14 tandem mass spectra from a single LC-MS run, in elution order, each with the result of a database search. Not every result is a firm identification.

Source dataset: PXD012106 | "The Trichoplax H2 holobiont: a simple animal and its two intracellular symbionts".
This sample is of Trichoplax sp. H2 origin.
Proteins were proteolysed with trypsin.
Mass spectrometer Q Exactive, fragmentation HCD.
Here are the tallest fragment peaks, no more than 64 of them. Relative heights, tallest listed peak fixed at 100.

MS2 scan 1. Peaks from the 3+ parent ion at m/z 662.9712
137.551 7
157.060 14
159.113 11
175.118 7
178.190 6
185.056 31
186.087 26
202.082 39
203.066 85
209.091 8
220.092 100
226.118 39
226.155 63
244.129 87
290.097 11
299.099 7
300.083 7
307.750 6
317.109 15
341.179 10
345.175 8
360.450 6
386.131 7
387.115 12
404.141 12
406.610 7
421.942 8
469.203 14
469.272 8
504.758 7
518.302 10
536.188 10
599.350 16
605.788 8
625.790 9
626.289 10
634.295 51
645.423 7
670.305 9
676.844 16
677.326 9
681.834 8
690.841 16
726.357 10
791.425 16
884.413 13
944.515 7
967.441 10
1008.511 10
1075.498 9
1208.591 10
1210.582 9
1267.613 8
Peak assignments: 186.087 (internal AN) | 202.082 (y2-H2O+) | 203.066 (y2-NH3+) | 220.092 (y2+) | 226.118 (b2-H2O+) | 226.155 (internal PK) | 244.129 (b2+) | 290.097 (internal SDS) | 317.109 (y3-H2O+) | 341.179 (b3+) | 404.141 (y4-H2O+) | 469.203 (internal PNQE) | 469.272 (b4+) | 504.758 (b9++) | 536.188 (y5+) | 605.788 (b11++) | 625.790 (b12-NH3++) | 626.289 (b12-NH3++ iso1) | 634.295 (b12++) | 681.834 (b13-H2O++) | 690.841 (b13++) | 726.357 (b14++) | 884.413 (b17++) | 1008.511 (b9+) | 1210.582 (b11+)
Shortlist:
#1 KDPKPNQEASN(deam)GIANSDSN	probable, 95%
Mods: deamidation on N11 | Monoisotopic mass: 1985.8926 Da | Share of listed intensity explained: 70% | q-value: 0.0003 | From protein: Uncharacterized protein (TRIADDRAFT_56433, B3RY44) | Neutral mass: 1985.892 Da | Residues the ladder does not order: K1-D2, P5-A9, S10-N11, N15-D17, S18-N19

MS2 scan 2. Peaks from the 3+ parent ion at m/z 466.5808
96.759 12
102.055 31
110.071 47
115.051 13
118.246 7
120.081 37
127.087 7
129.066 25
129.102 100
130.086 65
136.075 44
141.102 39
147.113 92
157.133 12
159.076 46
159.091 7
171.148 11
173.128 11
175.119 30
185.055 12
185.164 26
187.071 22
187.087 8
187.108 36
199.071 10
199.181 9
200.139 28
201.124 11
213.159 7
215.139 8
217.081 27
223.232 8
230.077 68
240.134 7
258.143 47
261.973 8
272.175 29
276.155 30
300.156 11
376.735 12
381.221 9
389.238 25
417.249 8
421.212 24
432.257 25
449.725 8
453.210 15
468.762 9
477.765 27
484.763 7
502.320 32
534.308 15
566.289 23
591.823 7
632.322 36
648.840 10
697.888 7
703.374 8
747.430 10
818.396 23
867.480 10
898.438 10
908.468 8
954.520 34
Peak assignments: 102.055 (imm. E) | 110.071 (imm. H) | 129.102 (y1-H2O+) | 130.086 (y1-NH3+) | 147.113 (y1+) | 199.071 (b2-H2O+) | 217.081 (b2+) | 258.143 (y2-H2O+) | 276.155 (y2+) | 376.735 (y6++) | 389.238 (y3+) | 453.210 (internal LSDH) | 468.762 (y8-H2O++) | 477.765 (y8++) | 502.320 (y4+) | 534.308 (y9++) | 648.840 (y11++) | 867.480 (y7+) | 954.520 (y8+)
Shortlist:
#1 TN(deam)NLSDHIIIEK	probable, 90%
#2 TNN(deam)LSDHIIIEK	unlikely, 5%
The peaks do not settle the modification site.
Mods: deamidation on N2 | Monoisotopic mass: 1396.7198 Da | Share of listed intensity explained: 44% | From protein: Large ribosomal subunit protein eL22 (TRIADDRAFT_18459, B3RI65) | Neutral mass: 1396.721 Da | Residues the ladder does not order: H7-I8

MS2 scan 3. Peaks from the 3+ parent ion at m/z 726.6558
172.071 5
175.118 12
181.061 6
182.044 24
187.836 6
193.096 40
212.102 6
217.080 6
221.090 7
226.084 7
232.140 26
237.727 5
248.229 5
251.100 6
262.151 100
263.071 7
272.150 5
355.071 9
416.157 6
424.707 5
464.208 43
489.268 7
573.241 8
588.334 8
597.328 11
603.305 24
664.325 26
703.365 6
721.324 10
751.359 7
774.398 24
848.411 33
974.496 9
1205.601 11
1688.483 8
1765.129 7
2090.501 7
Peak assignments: 175.118 (y1+) | 193.096 (a2+) | 212.102 (internal NP) | 221.090 (b2+) | 251.100 (internal YS) | 262.151 (y2+) | 424.707 (y8++) | 464.208 (y4+) | 664.325 (y6+) | 751.359 (y7+) | 848.411 (y8+)
Shortlist:
#1 GYSSSQTLDYNNPSSISN(deam)SR	probable, 90%
Mods: deamidation on N18 | Monoisotopic mass: 2176.9509 Da | Share of listed intensity explained: 53% | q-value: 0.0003 | From protein: Lipase domain-containing protein (TRIADDRAFT_57870, B3S1S7) | Neutral mass: 2176.946 Da | Residues the ladder does not order: G1-Y2, S3-N12, S15-I16, S17-N18

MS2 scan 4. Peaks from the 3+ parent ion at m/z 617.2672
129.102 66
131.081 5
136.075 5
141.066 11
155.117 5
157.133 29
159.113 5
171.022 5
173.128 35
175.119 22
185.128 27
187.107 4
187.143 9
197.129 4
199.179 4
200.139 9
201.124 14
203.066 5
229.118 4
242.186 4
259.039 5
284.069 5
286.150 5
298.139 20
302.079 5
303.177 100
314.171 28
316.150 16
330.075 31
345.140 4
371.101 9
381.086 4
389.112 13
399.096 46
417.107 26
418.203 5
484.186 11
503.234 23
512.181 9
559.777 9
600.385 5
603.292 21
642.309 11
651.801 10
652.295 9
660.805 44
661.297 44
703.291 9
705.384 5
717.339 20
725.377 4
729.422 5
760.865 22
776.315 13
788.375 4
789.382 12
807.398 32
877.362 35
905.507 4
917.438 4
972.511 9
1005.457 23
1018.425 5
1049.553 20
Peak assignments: 173.128 (internal SL-CO) | 175.119 (y1+) | 201.124 (internal SL) | 203.066 (internal DS) | 229.118 (internal LD) | 242.186 (internal IK) | 259.039 (b2+) | 286.150 (y2-NH3+) | 298.139 (internal SLD-H2O) | 302.079 (a3+) | 303.177 (y2+) | 316.150 (internal SLD) | 330.075 (b3+) | 389.112 (a4+) | 399.096 (b4-H2O+) | 417.107 (b4+) | 418.203 (y3+) | 503.234 (y8++) | 512.181 (b5-H2O+) | 559.777 (y9++) | 603.292 (y10++) | 651.801 (y11-H2O++) | 652.295 (y11-NH3++) | 660.805 (y11++) | 661.297 (y5+) | 717.339 (y12++) | 760.865 (y13++) | 776.315 (y6+) | 877.362 (y7+) | 1005.457 (y8+)
Shortlist:
#1 C(pyrocam)DASLDSIKTDNEDQR	likely, 75%
Neutral mass: 1848.780 Da

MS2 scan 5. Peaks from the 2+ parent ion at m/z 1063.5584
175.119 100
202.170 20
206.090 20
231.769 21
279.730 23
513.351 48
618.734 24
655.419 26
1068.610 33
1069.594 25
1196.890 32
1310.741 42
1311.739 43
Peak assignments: 175.119 (y1+) | 513.351 (y4+) | 655.419 (y6+) | 1068.610 (y10+) | 1310.741 (y12+) | 1311.739 (y12+ iso1)
Shortlist:
#1 LSDQSGN(deam)IEINDIAAAPLKR	unlikely, 35%
#2 LSDQ(deam)SGNIEINDIAAAPLKR	unlikely, 25%
#3 LSDQSGNIEIN(deam)DIAAAPLKR	unlikely, 20%
From protein: HP domain-containing protein (TRIADDRAFT_54421, B3RRZ6) | Neutral mass: 2125.102 Da

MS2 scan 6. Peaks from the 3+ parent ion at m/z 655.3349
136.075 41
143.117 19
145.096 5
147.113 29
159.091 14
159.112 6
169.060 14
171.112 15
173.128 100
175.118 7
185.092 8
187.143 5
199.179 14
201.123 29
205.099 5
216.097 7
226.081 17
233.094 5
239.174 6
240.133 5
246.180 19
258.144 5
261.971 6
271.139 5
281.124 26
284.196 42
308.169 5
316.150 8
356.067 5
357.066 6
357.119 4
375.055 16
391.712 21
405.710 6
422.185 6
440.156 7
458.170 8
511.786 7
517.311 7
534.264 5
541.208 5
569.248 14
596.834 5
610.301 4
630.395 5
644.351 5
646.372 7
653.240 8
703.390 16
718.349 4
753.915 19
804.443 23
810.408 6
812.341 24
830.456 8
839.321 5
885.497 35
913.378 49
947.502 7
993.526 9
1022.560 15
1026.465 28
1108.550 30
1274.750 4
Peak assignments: 147.113 (y1+) | 169.060 (b2+) | 226.081 (b3+) | 246.180 (y2+) | 271.139 (internal NVG) | 308.169 (internal GIH) | 357.119 (b4+) | 440.156 (b5-H2O+) | 458.170 (b5+) | 511.786 (y9++) | 541.208 (b6-H2O+) | 596.834 (y11++) | 646.372 (y12++) | 703.390 (y13++) | 753.915 (y14++) | 804.443 (y15++) | 885.497 (y8+) | 1022.560 (y9+)
Shortlist:
#1 AN(-nh3)GMTTNVGIHPSNVEIVK	likely, 70%
Neutral mass: 1962.983 Da

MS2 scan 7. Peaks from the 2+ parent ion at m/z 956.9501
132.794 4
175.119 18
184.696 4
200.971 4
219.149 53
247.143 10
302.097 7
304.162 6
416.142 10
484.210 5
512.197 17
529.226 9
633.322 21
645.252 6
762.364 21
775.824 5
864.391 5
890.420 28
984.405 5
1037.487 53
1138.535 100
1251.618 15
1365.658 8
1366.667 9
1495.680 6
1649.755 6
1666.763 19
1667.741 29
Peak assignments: 175.119 (y1+) | 219.149 (a2+) | 247.143 (b2+) | 302.097 (internal N(deam)GE) | 304.162 (y2+) | 416.142 (internal N(deam)GEN) | 633.322 (y5+) | 645.252 (b6-NH3+) | 762.364 (y6+) | 890.420 (y7+) | 1037.487 (y8+) | 1138.535 (y9+) | 1251.618 (y10+) | 1365.658 (y11+) | 1366.667 (y11+ iso1) | 1666.763 (y14+)
Shortlist:
#1 FVN(deam)GENITFQESELER	probable, 90%
#2 FVNGEN(deam)ITFQESELER	unlikely, 10%
The peaks do not settle the modification site.
Mods: deamidation on N3 | Monoisotopic mass: 1911.8850 Da | Share of listed intensity explained: 80% | From protein: Lupus La protein (TRIADDRAFT_54211, B3RRE9) | Neutral mass: 1911.886 Da | Residues the ladder does not order: F1-V2, N3-E5, S12-L14

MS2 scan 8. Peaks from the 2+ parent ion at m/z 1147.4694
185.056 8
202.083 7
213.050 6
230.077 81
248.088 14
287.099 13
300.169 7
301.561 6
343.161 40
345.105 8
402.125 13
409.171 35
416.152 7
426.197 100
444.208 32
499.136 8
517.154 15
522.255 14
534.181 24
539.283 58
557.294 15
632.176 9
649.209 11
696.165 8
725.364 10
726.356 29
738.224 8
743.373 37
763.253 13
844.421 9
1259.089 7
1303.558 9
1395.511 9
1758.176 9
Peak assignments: 202.083 (a2+) | 213.050 (b2-NH3+) | 230.077 (b2+) | 248.088 (y2+) | 287.099 (internal NDG) | 300.169 (internal LW) | 343.161 (b3+) | 345.105 (y3-NH3+) | 402.125 (internal NDGN(deam)) | 426.197 (b4-H2O+) | 444.208 (b4+) | 517.154 (y5-NH3+) | 534.181 (y5+) | 539.283 (b5-H2O+) | 557.294 (b5+) | 632.176 (y6-NH3+) | 649.209 (y6+) | 725.364 (b6-H2O+) | 726.356 (b6-NH3+) | 743.373 (b6+) | 763.253 (y7+) | 844.421 (b7+) | 1303.558 (b11+)
Shortlist:
#1 DNLTLWTTDNEVENDGN(deam)NDN	possible, 50%
#2 DNLTLWTTDNEVENDGNN(deam)DN	possible, 50%
The peaks do not settle the modification site.
From protein: 14-3-3 domain-containing protein (TRIADDRAFT_63361, B3S468) | Neutral mass: 2292.924 Da

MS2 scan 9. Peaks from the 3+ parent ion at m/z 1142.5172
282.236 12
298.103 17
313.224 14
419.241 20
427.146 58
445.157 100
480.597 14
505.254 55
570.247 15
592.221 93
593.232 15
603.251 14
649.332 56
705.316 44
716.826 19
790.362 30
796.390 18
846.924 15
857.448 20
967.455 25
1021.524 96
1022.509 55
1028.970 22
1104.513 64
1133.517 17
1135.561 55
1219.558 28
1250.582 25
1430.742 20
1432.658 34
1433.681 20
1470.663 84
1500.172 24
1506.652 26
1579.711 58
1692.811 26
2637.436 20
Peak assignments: 419.241 (y3+) | 649.332 (y5+) | 796.390 (y6+) | 1021.524 (y8+) | 1135.561 (y9+) | 1250.582 (y10+) | 1470.663 (y12+)
Shortlist:
#1 VGAIDADKDWSSNFTSM(ox)LGYDNPQFTELMR via the M+1 peak	unlikely, 35%
#2 VGAIDADKDWSSN(deam)FTSM(ox)LGYDNPQFTELMR	unlikely, 25%
A deamidated peptide is hard to tell from a heavier isotope of the unmodified one.
Neutral mass: 3424.530 Da (M+1 peak)

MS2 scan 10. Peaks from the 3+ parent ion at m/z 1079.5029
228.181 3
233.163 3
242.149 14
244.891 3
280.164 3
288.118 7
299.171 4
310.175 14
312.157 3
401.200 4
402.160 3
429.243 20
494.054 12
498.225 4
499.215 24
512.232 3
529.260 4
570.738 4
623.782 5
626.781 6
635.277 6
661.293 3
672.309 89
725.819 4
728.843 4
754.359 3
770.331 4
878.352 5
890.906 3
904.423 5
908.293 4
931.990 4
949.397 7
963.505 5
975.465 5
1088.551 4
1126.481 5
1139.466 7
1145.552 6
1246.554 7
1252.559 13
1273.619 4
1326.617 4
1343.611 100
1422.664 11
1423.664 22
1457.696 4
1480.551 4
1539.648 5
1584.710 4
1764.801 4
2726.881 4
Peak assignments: 242.149 (internal LQ) | 288.118 (internal SEA) | 299.171 (b3+) | 401.200 (internal ISEA) | 623.782 (y10++) | 635.277 (y4+) | 672.309 (y11++) | 728.843 (y12++) | 878.352 (y6+) | 949.397 (y7+) | 1139.466 (b10+) | 1246.554 (y10+) | 1252.559 (b11+) | 1343.611 (y11+) | 1539.648 (b14+)
Shortlist:
#1 LANN(deam)GYTM(ox)QEISEALQLPPSLANEWC(cam)NR	likely, 80%
Neutral mass: 3235.487 Da

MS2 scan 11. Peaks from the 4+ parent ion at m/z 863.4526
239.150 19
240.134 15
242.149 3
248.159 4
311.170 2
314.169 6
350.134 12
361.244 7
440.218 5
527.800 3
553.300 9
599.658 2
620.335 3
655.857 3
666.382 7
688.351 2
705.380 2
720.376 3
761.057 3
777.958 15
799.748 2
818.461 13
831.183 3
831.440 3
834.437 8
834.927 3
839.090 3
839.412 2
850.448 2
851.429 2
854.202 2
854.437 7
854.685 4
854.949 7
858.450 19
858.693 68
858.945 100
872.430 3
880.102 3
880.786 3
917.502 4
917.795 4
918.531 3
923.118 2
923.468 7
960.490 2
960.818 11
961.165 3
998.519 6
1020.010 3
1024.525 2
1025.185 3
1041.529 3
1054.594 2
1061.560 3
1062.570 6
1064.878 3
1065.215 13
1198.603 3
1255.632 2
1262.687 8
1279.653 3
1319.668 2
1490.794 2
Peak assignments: no ion series assigned
Shortlist: no reliable match
Neutral mass: 3449.781 Da

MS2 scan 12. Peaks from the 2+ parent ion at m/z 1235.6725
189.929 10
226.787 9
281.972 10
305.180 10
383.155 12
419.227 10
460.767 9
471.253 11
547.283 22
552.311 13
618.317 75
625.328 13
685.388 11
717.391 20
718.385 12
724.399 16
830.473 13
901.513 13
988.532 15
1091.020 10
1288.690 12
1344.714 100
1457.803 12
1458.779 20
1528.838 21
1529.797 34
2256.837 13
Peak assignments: 305.180 (y3+) | 419.227 (y4+) | 471.253 (b5+) | 547.283 (y6+) | 552.311 (b6-H2O+) | 618.317 (y7+) | 717.391 (y8+) | 724.399 (b8-H2O+) | 830.473 (y9+) | 901.513 (y10+) | 988.532 (y11+) | 1344.714 (y15+) | 1457.803 (y16+) | 1528.838 (y17+)
Shortlist:
#1 ATLNAVTAAQAIGGEISALVAGANASK via the M+1 peak	probable, 90%
Mods: none | Monoisotopic mass: 2468.3235 Da | Share of listed intensity explained: 67% | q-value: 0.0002 | From protein: Electron transfer flavoprotein subunit alpha (TRIADDRAFT_63743, B3RRS3) | Neutral mass: 2469.330 Da (M+1 peak) | Residues the ladder does not order: A1-A5, V6-Q10, G13-I16, G22-A23, A25-K27

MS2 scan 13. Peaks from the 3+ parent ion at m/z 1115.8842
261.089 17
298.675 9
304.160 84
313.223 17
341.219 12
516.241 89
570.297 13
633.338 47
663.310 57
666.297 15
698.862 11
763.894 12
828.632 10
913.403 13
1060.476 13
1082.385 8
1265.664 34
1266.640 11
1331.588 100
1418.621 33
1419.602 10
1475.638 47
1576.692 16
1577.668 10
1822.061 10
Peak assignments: 304.160 (y2+) | 313.223 (a4+) | 341.219 (b4+) | 516.241 (y4+) | 663.310 (y5+) | 666.297 (y11++) | 913.403 (y7+) | 1060.476 (y8+) | 1265.664 (b13+) | 1331.588 (y11+) | 1418.621 (y12+) | 1475.638 (y13+) | 1576.692 (y14+)
Shortlist:
#1 GIGLTVDADNPLVM(ox)EILTGSPSSFSYFPDER via the M+2 peak	probable, 90%
Mods: oxidation on M14 | Monoisotopic mass: 3342.5966 Da | Share of listed intensity explained: 76% | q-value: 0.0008 | From protein: Dolichyl-diphosphooligosaccharide--protein glycosyltransferase 48 kDa subunit (TRIADDRAFT_37905, B3S0A3) | Neutral mass: 3344.631 Da (M+2 peak) | Residues the ladder does not order: G1-L4, T5-V13, M14-L17, P21-S23, S25-Y26, P28-D29, E30-R31

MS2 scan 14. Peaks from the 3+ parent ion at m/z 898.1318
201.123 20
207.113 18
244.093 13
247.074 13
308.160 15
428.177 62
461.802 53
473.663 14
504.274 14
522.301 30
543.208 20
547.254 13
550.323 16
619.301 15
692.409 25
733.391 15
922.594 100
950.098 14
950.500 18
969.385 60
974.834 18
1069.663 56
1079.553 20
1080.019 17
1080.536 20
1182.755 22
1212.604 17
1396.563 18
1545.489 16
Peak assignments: 201.123 (b2+) | 244.093 (internal QD) | 428.177 (internal DPSQ) | 461.802 (y8++) | 550.323 (internal PPELL) | 922.594 (y8+) | 969.385 (b8+) | 1069.663 (y9+) | 1182.755 (y10+) | 1396.563 (b12+)
Shortlist:
#1 LSDLM(ox)DYDPSQDIIFPPELLLLK via the M+1 peak	probable, 90%
Mods: oxidation on M5 | Monoisotopic mass: 2690.3765 Da | Share of listed intensity explained: 56% | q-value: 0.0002 | Neutral mass: 2691.374 Da (M+1 peak) | Residues the ladder does not order: L1-S2, D3-D8, P9-D12, P16-K23